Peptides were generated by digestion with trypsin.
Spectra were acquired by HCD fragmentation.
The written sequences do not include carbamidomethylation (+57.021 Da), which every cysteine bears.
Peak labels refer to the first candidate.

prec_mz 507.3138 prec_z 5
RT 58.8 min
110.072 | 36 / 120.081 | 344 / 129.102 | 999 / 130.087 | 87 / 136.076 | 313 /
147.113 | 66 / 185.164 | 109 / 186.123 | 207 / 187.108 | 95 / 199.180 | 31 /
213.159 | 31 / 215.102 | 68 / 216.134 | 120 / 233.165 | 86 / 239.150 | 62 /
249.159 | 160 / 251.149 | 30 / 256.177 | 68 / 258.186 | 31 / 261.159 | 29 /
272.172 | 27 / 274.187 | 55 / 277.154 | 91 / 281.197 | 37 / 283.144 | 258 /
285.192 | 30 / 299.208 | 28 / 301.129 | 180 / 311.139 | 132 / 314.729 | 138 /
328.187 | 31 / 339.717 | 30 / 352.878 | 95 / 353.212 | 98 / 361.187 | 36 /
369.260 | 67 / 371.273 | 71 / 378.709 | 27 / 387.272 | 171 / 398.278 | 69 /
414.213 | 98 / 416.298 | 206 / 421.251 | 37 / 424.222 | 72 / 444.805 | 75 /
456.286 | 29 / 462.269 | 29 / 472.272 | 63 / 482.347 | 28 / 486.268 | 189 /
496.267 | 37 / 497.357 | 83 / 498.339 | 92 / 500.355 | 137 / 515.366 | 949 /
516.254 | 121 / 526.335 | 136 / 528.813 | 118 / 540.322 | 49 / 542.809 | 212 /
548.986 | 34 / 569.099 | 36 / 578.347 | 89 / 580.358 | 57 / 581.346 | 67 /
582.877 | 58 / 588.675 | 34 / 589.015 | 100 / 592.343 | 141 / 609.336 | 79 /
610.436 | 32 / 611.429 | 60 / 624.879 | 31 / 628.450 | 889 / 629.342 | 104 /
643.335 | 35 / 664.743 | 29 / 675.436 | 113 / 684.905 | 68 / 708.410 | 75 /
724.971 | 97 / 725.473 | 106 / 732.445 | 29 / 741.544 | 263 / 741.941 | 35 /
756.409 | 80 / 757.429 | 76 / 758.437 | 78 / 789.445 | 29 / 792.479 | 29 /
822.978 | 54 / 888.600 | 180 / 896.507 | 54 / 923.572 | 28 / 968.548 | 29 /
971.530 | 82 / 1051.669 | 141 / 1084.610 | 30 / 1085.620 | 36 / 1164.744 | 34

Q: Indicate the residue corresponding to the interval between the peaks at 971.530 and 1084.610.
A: gap=113.080; residue=leucine or isoleucine (L/I); residue mass=113.084

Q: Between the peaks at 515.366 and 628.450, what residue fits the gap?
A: The gap amounts to 113.084; the matching residue is leucine or isoleucine (L/I) at residue mass 113.084.

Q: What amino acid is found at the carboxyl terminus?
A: It is lysine (K).

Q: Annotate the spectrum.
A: imm. H at 110.072, imm. F at 120.081, y1-H2O at 129.102, y1-NH3 at 130.087, imm. Y at 136.076, y1 at 147.113, internal-VI-CO at 185.164, internal-GK at 186.123, internal-DV-CO at 187.108, internal-VI at 213.159, internal-DV at 215.102, b2 at 216.134, internal-FL-CO at 233.165, internal-IY-CO at 249.159, internal-HL at 251.149, internal-VR at 256.177, y4++ at 258.186, internal-FL at 261.159, internal-IY at 277.154, internal-YF-CO at 283.144, internal-VGK at 285.192, internal-GKI at 299.208, internal-YH at 301.129, internal-YF at 311.139, y5++ at 314.729, internal-DVI at 328.187, b3-H2O at 361.187, internal-LVR at 369.260, y6++ at 371.273, internal-IVGK at 398.278, internal-YHL at 414.213, y3 at 416.298, internal-IYF at 424.222, y7++ at 444.805, internal-GKIY at 462.269, internal-LLVR at 482.347, b8++ at 486.268, y4-H2O at 497.357, y4-NH3 at 498.339, y4 at 515.366, b4 at 516.254, y8++ at 526.335, b9++ at 542.809, b14+++ at 548.986, y9++ at 582.877, b10++ at 592.343, y5-NH3 at 611.429, y5 at 628.450, b5 at 629.342, y11++ at 675.436, b12++ at 684.905, y12++ at 724.971, y12++ isotope at 725.473, b13-H2O++ at 732.445, y6 at 741.544, b6 at 757.429, b14++ at 822.978, y7 at 888.600, b15++ at 896.507, b8 at 971.530, y8 at 1051.669, b9 at 1084.610, b9 isotope at 1085.620, y9 at 1164.744

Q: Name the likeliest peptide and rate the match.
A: SKYHLKDVIVGKIYFLLVRIK, 99%

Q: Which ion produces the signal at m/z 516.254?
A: The ion b4 accounts for m/z 516.254: the first 4 residues (SKYH), charge 1+.